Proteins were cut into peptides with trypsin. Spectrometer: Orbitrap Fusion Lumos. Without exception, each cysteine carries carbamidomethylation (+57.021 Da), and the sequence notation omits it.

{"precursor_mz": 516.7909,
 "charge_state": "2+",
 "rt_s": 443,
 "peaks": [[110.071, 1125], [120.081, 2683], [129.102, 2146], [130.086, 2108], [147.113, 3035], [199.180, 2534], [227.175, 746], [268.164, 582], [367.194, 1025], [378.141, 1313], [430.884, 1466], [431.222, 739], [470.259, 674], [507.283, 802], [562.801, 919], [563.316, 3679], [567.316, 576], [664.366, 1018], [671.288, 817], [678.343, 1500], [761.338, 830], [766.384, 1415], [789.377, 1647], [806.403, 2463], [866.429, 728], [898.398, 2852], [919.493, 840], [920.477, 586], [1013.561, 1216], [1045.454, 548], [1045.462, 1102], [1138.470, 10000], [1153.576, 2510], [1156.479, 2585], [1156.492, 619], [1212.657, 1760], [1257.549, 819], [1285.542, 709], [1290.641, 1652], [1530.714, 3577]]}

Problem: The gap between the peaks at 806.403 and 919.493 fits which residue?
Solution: They sit 113.090 apart, and that matches leucine or isoleucine (L/I) (residue mass 113.084).

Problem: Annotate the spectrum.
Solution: y1 +K at 147.11; y3 +YG at 367.19; y5 +PV at 563.32; y6 +D at 678.34; y7 +Q at 806.40; y8 +L at 919.49; b2 +IL at 227.18; b4 +QD at 470.26; b5 +P at 567.32; y1-H2O at 129.10; y1-NH3 at 130.09; y7-NH3 at 789.38; a2 at 199.18

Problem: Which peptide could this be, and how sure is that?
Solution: ILQDPVYGK
ID confidence: very strong

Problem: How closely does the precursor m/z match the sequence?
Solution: The mass error is +2.0 ppm, as the calculated m/z is 516.7898.

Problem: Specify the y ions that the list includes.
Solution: y1, y3, y5, y6, y7 and y8.

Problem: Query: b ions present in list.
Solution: b2, b4 and b5.